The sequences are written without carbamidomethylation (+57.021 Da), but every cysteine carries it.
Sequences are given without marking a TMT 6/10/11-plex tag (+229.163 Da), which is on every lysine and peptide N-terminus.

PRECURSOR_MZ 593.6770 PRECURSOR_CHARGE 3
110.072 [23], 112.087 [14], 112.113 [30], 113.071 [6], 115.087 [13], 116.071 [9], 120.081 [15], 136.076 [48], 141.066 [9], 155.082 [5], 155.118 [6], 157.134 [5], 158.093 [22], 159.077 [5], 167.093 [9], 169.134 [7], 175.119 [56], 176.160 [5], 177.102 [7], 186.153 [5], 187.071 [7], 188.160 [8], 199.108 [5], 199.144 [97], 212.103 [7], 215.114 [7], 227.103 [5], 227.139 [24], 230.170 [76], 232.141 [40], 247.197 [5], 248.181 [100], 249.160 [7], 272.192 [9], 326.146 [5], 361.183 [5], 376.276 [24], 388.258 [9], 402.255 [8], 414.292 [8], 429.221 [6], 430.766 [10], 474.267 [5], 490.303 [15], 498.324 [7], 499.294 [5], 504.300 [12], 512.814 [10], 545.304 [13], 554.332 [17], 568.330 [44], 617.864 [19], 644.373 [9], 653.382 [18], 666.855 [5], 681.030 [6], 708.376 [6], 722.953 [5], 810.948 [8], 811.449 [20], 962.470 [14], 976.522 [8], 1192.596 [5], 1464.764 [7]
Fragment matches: y1+ +R (175.119) | y2+ +G (232.141) | y3+ +E (361.183) | y4+ +I (474.267) | y5+ +A (545.304) | y6+ +V (644.373) | y9+ +GFQ (976.522) | y11+ +SE (1192.596) | b3++ +KSE (402.255) | b4++ +G (430.766) | b5++ +F (504.300) | b6++ +Q (568.330) | b7++ +V (617.864) | b8++ +A (653.382) | y1-NH3+ (158.093) | y2-NH3+ (215.114) | imm. R-NH3 (112.087) | imm. F (120.081) | whole tag (230.170)
Leading candidate: KSEGFQVAIEGR
Assignment confidence: almost certain
Mods: only the fixed ones | Formula: C73[13C]8H133N19[15N]2O23 | Monoisotopic mass: 1778.0092 Da | Error: -0.0 ppm | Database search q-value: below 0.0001 | Species: Synechococcus elongatus | Precursor neutral mass: 1778.009 Da | Residues the ladder does not order: S2-E3

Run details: The sample material stems from Synechococcus elongatus PCC 7942 = FACHB-805. Sample details: strain: PCC 7942. Enzyme: trypsin. Spectra were acquired on Q Exactive HF.